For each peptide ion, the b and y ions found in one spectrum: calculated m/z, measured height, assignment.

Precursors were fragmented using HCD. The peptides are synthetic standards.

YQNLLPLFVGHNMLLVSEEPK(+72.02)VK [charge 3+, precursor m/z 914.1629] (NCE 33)
147.113	11	y1
246.181	10	y2
292.129	89	b2
406.172	61	b3
446.297	8	y3
519.256	25	b4
543.350	100	y4
632.340	6	b5
672.393	16	y5
798.427	4	y13++
801.435	10	y6
876.472	3	y15++
888.467	53	y7
950.006	6	y16++
987.536	27	y8
989.545	5	b8
1055.074	49	y18++
1100.620	28	y9
1111.616	11	y19++
1213.704	13	y10
1225.180	5	y21++
1344.744	11	y11
1458.787	14	y12
1595.846	6	y13
1652.868	14	y14
1751.936	7	y15

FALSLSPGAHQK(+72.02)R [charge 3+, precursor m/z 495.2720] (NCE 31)
175.119	11	y1
219.113	60	b2
252.150	1	y3++
320.680	3	y4++
332.197	5	b3
356.198	6	y5++
375.235	4	y2
384.709	7	y6++
419.229	2	b4
433.236	100	y7++
476.752	51	y8++
491.261	2	b10++
503.294	11	y3
533.294	12	y9++
576.810	26	y10++
633.352	28	y11++
640.353	15	y4
668.870	4	y12++
716.398	6	b7
768.411	9	y6
865.464	54	y7
952.496	15	y8
1065.580	2	y9
1152.612	2	y10

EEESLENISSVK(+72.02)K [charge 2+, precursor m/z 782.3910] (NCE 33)
147.113	32	y1
259.092	45	b2
347.229	87	y2
388.135	16	b3
446.297	21	y3
533.329	42	y4
620.361	100	y5
733.445	49	y6
847.488	69	y7
976.531	73	y8
1089.615	30	y9
1176.647	35	y10
1305.690	21	y11

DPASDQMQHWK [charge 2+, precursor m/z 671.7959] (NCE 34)
147.113	17	y1
213.087	69	b2
284.124	53	b3
333.192	44	y2
371.156	20	b4
429.208	3	y6++
470.251	47	y3
486.183	7	b5
486.721	2	y7++
530.237	13	y8++
565.756	9	y9++
598.310	13	y4
614.242	6	b6
614.282	53	y10++
729.350	21	y5
745.282	8	b7
857.409	25	y6
873.341	8	b8
972.436	42	y7
1010.400	9	b9
1059.468	100	y8
1130.505	54	y9
1196.479	3	b10
1227.557	2	y10

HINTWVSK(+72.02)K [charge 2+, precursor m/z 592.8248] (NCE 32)
147.113	34	y1
251.150	100	b2
326.664	3	b5++
347.229	28	y2
365.193	8	b3
376.198	1	b6++
419.714	1	b7++
434.261	64	y3
466.241	10	b4
524.295	2	y8++
533.329	22	y4
652.320	11	b5
719.409	11	y5
751.389	13	b6
820.456	25	y6
838.421	7	b7
934.499	92	y7
1038.537	2	b8
1047.583	32	y8

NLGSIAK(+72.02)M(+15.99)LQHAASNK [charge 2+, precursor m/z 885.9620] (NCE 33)
147.113	27	y1
228.134	100	b2
261.156	34	y2
285.156	26	b3
348.188	55	y3
372.188	65	b4
419.225	42	y4
490.262	32	y5
556.309	9	b6
608.311	16	y10++
627.321	67	y6
643.830	10	y11++
700.372	16	y12++
743.888	9	y13++
755.379	35	y7
772.398	34	y14++
828.941	10	y15++
868.464	52	y8
1015.499	47	y9
1215.615	53	y10
1281.662	7	b11
1286.652	84	y11
1352.699	12	b12
1399.736	18	y12
1423.736	23	b13
1486.768	8	y13
1543.790	36	y14

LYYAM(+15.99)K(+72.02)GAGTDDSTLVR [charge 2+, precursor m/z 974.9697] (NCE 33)
175.119	18	y1
274.187	7	y2
277.155	37	b2
387.271	4	y3
440.218	16	b3
488.319	4	y4
511.255	7	b4
575.351	31	y5
630.284	2	b11++
646.328	4	y12++
658.291	2	b5
690.378	19	y6
719.846	3	y13++
805.405	13	y7
858.407	1	b6
906.453	10	y8
963.474	47	y9
1034.511	27	y10
1091.533	100	y11
1291.649	40	y12
1438.684	8	y13
1509.721	6	y14
1672.785	2	y15

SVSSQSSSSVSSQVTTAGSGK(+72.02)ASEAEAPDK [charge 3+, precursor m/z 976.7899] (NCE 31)
147.113	9	y1
187.108	25	b2
262.140	13	y2
274.140	17	b3
359.193	100	y3
361.172	10	b4
430.230	48	y4
459.214	1	y9++
489.230	15	b5
559.272	23	y5
576.262	12	b6
587.783	1	y11++
630.309	18	y6
631.299	8	y12++
659.810	5	y13++
663.294	5	b7
695.328	3	y14++
750.326	8	b8
759.352	11	y7
796.376	1	y16++
837.358	5	b9
846.384	35	y8
909.939	1	y18++
917.421	44	y9
936.427	6	b10
1006.474	4	b21++
1023.459	2	b11
1117.537	13	y10
1133.538	1	y23++
1174.559	23	y11
1238.550	5	b13
1261.591	15	y12
1318.612	36	y13
1389.649	14	y14
1490.697	5	y15
1591.745	6	y16
1610.750	1	b17

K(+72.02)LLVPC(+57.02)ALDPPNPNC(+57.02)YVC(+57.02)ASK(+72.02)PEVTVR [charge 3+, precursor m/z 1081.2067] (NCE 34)
175.119	100	y1
314.207	40	b2
375.235	15	y3
427.292	60	b3
700.399	78	y6
987.547	20	y8
1138.028	37	y19++

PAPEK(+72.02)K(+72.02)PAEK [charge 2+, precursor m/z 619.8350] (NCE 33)
147.113	9	y1
169.097	21	b2
266.150	1	b3
276.155	4	y2
347.193	2	y3
395.193	2	b4
398.216	2	b6++
422.742	1	y6++
444.245	33	y4
487.264	2	y7++
535.790	100	y8++
571.309	9	y9++
595.309	2	b5
644.361	11	y5
795.425	7	b6
844.477	15	y6
963.515	1	b8
973.520	13	y7
1070.573	36	y8
1141.610	6	y9

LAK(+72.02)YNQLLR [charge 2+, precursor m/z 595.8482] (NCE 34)
175.119	39	y1
185.128	13	b2
288.203	13	y2
385.245	26	b3
401.287	8	y3
503.788	8	y7++
529.346	11	y4
539.306	3	y8++
643.389	49	y5
806.452	100	y6
1006.568	55	y7
1077.605	32	y8